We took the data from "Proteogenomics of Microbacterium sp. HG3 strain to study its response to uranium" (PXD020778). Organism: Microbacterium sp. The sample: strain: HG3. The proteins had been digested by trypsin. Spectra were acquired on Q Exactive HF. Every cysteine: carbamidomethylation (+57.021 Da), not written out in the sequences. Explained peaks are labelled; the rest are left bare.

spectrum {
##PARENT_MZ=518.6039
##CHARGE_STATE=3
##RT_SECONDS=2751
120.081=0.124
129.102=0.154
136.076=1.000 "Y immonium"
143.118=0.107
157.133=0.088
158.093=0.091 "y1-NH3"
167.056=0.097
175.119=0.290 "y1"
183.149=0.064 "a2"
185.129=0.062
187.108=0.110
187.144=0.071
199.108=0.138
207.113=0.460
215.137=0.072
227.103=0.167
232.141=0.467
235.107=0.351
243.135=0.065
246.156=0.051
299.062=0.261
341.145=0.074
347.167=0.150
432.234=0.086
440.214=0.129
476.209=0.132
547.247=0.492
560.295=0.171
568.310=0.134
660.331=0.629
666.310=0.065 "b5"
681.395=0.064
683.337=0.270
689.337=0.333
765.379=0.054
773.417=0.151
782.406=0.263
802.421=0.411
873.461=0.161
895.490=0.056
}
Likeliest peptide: IPEYYIDSERLR, probability 0.60
Measured neutral mass: 1552.790 Da
Looks chimeric with: YAIEQWAR, 2+, precursor 518.76. Ions: b2 235.107, y2 246.156, y3 432.234, y4 560.295, y5 689.337, y6 802.421, y7 873.461